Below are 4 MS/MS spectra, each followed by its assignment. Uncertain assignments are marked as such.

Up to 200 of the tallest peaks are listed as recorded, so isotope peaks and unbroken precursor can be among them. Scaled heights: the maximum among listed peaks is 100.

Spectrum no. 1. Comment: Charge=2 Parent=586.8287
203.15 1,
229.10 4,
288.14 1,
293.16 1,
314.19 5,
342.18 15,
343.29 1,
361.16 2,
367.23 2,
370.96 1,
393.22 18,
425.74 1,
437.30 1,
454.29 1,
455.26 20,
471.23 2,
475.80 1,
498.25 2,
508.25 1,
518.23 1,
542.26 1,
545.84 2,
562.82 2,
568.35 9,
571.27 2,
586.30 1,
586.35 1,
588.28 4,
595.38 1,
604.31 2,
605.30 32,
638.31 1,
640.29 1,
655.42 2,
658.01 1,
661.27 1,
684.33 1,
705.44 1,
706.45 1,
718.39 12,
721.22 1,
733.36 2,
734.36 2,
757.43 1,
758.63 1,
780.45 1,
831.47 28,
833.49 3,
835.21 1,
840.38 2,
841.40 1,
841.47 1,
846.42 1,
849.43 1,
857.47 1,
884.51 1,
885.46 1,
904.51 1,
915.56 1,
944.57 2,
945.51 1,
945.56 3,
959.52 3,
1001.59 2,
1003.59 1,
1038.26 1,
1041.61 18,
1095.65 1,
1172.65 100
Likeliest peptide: unidentified

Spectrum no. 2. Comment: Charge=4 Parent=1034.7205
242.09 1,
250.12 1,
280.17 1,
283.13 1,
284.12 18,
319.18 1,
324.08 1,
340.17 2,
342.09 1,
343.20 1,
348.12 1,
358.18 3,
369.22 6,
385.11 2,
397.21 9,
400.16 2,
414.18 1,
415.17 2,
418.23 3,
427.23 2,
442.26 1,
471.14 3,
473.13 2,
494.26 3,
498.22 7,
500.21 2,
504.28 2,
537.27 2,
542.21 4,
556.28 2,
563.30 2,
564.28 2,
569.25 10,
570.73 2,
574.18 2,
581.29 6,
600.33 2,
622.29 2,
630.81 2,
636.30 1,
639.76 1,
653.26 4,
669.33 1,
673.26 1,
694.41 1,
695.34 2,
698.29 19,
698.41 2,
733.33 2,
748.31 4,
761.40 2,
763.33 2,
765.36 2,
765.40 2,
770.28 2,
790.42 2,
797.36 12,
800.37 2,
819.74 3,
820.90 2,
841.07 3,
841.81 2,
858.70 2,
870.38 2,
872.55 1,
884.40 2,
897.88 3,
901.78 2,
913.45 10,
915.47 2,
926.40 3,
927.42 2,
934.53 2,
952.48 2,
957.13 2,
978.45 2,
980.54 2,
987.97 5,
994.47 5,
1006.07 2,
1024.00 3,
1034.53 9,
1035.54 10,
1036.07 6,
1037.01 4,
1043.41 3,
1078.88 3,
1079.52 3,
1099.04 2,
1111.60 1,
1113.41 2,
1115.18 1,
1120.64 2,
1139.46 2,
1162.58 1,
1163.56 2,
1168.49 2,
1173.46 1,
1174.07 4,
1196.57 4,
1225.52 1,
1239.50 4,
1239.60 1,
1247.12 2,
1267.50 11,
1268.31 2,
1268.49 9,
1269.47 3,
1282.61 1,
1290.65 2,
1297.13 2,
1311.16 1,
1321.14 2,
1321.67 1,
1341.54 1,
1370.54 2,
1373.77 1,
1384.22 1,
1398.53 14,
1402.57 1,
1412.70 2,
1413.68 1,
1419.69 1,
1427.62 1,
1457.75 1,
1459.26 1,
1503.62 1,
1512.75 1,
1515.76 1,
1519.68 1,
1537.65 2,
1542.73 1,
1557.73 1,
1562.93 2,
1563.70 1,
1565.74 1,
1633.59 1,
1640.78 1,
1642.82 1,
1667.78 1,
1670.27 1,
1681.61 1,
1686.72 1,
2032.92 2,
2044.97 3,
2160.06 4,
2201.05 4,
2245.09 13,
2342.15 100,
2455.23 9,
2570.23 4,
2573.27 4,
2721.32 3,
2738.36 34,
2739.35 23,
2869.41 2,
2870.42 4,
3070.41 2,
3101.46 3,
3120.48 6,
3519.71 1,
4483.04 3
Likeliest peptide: SHC[Carbamidomethyl]IAEVEN[Ammonia-loss]DEMPADLPSLAADFVESKDVC[Carbamidomethyl]KNYAEAK
Estimated confidence: 0.70
Other contenders: anything else, 0.30
Peak identities: 418.23: y4, 581.29: y5, 695.34: y6, 1412.70: y12, 1640.78: y14, 820.90: y14^2, 2044.97: y18, 1079.52: y19^2, 2245.09: y20, 2342.15: y21, 2455.23: y22, 2570.23: y23, 1321.14: y24^2, 2738.36: y25, 913.45: y25^3, 2869.41: y26, 957.13: y26^3, 1670.27: y30^2, 498.22: b4, 569.25: b5, 698.29: b6, 797.36: b7, 926.40: b8, 1267.50: b11, 1398.53: b12, 748.31: b13^2, 897.88: b16^2, 564.28: y5-17, 978.45: y17-18^2, 1162.58: y21-18^2, 2721.32: y25-17, 1239.50: a11, 1370.54: a12, 284.12: int(PAD), 324.08: int(EN[Ammonia-loss]D-18), 342.09: int(EN[Ammonia-loss]D), 369.22: int(PSLA), 397.21: int(PADL), 415.17: int(MPAD), 471.14: int(EN[Ammonia-loss]DE), 473.13: int(N[Ammonia-loss]DEM), 494.26: int(PADLP), 2739.35: y25 isotope, 2870.42: y26 isotope

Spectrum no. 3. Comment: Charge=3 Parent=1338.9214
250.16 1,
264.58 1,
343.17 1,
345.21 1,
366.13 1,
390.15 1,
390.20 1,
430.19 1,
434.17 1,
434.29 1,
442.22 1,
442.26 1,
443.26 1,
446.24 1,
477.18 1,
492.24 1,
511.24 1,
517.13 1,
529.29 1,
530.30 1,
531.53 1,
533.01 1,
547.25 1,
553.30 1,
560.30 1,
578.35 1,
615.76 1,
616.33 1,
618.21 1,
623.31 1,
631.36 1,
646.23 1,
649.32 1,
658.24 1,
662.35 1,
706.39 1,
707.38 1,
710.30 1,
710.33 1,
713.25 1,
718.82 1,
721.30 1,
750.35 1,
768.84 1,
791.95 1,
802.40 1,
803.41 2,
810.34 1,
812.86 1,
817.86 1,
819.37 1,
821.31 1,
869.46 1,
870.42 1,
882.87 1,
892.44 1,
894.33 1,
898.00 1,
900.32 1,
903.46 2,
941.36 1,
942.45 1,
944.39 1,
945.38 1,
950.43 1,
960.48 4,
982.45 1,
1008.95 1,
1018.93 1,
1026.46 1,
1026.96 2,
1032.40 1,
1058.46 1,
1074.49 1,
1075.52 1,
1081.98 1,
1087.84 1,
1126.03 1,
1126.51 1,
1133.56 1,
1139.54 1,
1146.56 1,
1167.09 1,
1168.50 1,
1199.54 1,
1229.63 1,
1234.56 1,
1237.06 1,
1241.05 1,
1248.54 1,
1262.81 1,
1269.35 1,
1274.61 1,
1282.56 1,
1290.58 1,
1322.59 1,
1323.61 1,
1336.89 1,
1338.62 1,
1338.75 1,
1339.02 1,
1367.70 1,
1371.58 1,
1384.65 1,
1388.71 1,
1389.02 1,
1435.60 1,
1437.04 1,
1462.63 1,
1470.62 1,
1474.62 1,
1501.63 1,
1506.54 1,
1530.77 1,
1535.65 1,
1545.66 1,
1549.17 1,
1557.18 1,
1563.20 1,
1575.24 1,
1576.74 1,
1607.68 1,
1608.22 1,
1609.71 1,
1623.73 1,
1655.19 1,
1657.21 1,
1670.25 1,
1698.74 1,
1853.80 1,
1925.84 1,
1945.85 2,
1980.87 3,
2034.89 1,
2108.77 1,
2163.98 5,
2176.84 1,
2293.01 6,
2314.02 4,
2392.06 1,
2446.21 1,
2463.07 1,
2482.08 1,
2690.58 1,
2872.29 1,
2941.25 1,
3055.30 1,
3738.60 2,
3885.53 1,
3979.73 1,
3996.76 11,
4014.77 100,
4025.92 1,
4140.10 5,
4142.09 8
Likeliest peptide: YLAGSTIYFHC[Carbamidomethyl]DN[Deamidated]GYSLAGAETSTC[Carbamidomethyl]QADGTWSSPTPK
Estimated confidence: 0.60
Other contenders: anything else, 0.40
Peak identities: 345.21: y3, 442.26: y4, 616.33: y6, 903.46: y8, 960.48: y9, 1075.52: y10, 1274.61: y12, 1980.87: y19, 1026.46: y20^2, 1126.51: y22^2, 1655.19: y30^2, 3738.60: y35, 492.24: b5, 2034.89: b18, 1081.98: b20^2, 1470.62: b27^2, 3055.30: b28, 1074.49: y21-17^2, 1199.54: y23-17^2, 1945.85: b17-18, 1008.95: b18-18^2, 2463.07: b23-17, 1282.56: b24-17^2, 1925.84: b36-18^2, 4014.77: p

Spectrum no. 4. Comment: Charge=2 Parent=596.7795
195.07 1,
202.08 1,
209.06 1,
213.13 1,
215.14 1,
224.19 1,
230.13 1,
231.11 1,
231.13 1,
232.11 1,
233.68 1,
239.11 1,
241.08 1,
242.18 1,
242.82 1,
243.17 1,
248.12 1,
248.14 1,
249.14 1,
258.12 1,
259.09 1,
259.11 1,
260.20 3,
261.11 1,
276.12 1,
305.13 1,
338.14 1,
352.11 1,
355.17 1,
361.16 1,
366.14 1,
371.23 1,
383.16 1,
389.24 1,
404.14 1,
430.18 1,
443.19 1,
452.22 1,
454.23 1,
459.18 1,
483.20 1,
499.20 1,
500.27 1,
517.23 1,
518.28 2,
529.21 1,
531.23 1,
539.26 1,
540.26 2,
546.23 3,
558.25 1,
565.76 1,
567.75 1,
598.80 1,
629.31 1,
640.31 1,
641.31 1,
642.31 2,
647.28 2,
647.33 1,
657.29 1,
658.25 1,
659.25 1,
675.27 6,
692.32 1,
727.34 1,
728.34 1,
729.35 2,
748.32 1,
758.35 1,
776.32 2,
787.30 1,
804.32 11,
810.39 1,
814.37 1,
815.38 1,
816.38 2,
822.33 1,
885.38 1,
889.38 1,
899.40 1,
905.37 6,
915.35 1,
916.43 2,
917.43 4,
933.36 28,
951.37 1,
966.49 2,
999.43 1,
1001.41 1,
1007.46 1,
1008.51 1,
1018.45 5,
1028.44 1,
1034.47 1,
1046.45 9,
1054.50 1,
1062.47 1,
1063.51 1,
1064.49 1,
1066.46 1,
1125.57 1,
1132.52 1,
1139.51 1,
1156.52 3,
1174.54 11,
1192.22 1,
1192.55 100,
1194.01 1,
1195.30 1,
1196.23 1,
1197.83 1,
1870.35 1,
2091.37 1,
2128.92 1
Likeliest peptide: E[Dehydrated]DRYEEEIK
Estimated confidence: 0.60
Other contenders: ED[Dehydrated]RYEEEIK, 0.30
Peak identities, taking the likeliest candidate: 260.20: y2, 389.24: y3, 518.28: y4, 647.33: y5, 810.39: y6, 966.49: y7, 383.16: b3, 546.23: b4, 675.27: b5, 338.14: b5^2, 804.32: b6, 933.36: b7, 1046.45: b8, 242.18: y2-18, 243.17: y2-17, 371.23: y3-18, 500.27: y4-18, 629.31: y5-18, 1063.51: y8-18, 1064.49: y8-17, 209.06: b2-18, 366.14: b3-17, 529.21: b4-17, 658.25: b5-17, 787.30: b6-17, 915.35: b7-18, 1028.44: b8-18, 355.17: a3, 647.28: a5, 776.32: a6, 905.37: a7, 1018.45: a8, 1192.55: p

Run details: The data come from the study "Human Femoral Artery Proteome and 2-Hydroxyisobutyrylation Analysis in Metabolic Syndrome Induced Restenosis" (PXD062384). The sample was prepared from Homo sapiens. Protein digestion was performed with trypsin. Spectrometer: timsTOF Pro. These are deconvoluted peaks, so an ion of higher charge, the precursor included, can appear at its 1+ m/z.